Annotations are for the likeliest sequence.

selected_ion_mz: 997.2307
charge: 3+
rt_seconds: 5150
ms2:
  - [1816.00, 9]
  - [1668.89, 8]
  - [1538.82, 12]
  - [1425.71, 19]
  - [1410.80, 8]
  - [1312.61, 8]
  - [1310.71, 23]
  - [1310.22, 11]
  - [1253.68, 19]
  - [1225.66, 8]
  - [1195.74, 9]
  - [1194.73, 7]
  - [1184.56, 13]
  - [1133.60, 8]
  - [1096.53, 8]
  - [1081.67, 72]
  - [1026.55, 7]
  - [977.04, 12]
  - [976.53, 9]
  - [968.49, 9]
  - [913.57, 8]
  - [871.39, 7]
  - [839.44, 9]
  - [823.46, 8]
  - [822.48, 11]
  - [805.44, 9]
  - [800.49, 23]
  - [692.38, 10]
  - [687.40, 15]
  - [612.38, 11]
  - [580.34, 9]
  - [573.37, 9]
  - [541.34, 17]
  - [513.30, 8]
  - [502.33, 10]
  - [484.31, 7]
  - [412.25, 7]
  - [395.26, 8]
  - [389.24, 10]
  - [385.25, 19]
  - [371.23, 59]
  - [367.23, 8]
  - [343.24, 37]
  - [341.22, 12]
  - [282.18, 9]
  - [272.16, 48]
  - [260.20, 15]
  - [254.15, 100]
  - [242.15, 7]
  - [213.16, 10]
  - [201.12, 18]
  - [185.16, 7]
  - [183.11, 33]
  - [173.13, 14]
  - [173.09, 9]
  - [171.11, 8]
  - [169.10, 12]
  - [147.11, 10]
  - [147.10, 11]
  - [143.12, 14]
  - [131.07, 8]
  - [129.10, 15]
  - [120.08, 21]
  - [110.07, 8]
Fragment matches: b3-H2O at 254.15, y10 at 1081.67, b4 at 371.23, b3 at 272.16, a4 at 343.24, b2-H2O at 183.11, y7 at 800.49, y24++ M+1 at 1310.71, Imm-F at 120.08, y23++ at 1253.68, TAVI internal at 385.25, b2 at 201.12, b6 at 541.34, y2 at 260.20, y1-H2O at 129.10, y6 at 687.40, AV-CO internal at 143.12, a2 at 173.13, y17++ M+1 at 977.04, ILN internal at 341.22, PA internal at 169.10, y24++ at 1310.22, b7 at 612.38, y1 at 147.11, y4 at 502.33, VI internal at 213.16, y3 at 389.24, y11 M+1 at 1195.74, y5 at 573.37, LPA internal at 282.18, y17++ at 976.53, TA internal at 173.09, y8 at 913.57, AV internal at 171.11, Imm-H at 110.07, y13 at 1410.80, VI-CO internal at 185.16, AILN internal at 412.25, y11 at 1194.73, IGA internal at 242.15, b5 at 484.31
Suggested sequence: VTAVIGAIVDVHFEQSELPAILNALEIK
Est. probability: 99%
Modifications: none | Calculated mass: 2988.6536 Da | Protein: ATP synthase subunit beta, mitochondrial (ATP2, P00830) | Protein positions: 46-73 | Protein's organism: Saccharomyces cerevisiae

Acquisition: The sample was prepared from Saccharomyces cerevisiae. Experimental condition: material: mitochondria; genotype: fmp40 deletion; method: Orbitrap Exploris 480, DDA positive mode. The proteins underwent trypsin digestion. The peptide ions were fragmented by HCD.